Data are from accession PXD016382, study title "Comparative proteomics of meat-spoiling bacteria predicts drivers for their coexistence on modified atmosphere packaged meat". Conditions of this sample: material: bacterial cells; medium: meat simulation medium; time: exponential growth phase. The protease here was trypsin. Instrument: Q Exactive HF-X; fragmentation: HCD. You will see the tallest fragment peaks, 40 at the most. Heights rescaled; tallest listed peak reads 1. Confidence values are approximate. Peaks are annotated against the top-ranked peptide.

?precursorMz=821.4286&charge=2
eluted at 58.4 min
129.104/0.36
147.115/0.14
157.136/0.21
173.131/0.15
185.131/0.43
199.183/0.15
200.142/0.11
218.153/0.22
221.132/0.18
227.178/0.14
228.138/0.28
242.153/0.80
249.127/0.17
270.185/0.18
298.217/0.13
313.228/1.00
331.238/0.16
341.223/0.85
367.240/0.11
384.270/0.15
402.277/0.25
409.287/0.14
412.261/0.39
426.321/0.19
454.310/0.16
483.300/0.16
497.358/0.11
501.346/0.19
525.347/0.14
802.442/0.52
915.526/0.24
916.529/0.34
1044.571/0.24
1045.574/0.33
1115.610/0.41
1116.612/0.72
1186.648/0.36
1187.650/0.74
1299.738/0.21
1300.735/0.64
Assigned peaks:
y1	147.115
b2	249.127
a2	221.132
Best hit: TFIGDYTIELDNLK [0.50]
Observed mass: 1640.843 Da